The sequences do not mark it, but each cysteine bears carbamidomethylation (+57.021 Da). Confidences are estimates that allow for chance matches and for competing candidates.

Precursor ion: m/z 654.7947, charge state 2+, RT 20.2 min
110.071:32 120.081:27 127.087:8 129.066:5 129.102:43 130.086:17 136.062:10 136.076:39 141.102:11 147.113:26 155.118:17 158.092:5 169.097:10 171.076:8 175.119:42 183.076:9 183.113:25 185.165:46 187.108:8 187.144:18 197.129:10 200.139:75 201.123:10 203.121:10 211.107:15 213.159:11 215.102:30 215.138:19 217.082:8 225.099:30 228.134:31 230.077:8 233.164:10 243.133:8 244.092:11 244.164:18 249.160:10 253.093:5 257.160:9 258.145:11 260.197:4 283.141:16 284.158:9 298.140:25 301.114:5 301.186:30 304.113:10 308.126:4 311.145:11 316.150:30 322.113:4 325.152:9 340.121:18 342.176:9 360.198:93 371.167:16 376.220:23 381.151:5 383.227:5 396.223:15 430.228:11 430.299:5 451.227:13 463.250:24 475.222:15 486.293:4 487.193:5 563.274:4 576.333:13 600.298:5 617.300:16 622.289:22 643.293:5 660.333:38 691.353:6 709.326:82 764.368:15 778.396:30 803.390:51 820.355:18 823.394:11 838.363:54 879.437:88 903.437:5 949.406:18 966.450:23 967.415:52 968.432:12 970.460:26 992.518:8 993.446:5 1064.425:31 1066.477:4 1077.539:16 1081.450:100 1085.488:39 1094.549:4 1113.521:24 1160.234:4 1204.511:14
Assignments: {"120.081": "immonium F", "158.092": "y1-NH3", "175.119": "y1", "200.139": "a2", "211.107": "b2-NH3", "228.134": "b2", "301.114": "int(DGQ)", "325.152": "b3-NH3", "342.176": "b3", "360.198": "y3", "475.222": "y4", "622.289": "y5", "709.326": "y6", "820.355": "y7-H2O", "838.363": "y7", "949.406": "b8", "967.415": "y8", "1064.425": "y9-NH3", "1081.450": "y9"}
Best match: NLNEESFDGQR
Confidence: high
Theoretical neutral mass: 1307.5742 Da; Explained intensity: 35%; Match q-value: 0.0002; Protein: Nuclear pore complex protein Nup98-Nup96 (408335, A0A7M7MQ30); Protein positions: 715-725; Measured neutral mass: 1307.575 Da
Another precursor seems to contribute: VDTITSDISTQK (2+), giving y1 147.113, b2 215.102, b3 316.150, y3 376.220, y4 463.250, y5 576.333, y7 778.396, y8 879.437, y9 992.518

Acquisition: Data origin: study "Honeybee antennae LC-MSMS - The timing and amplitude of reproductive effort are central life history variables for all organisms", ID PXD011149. The sample was sourced from Apis mellifera. Protein digestion was performed with trypsin. Spectra from Q Exactive.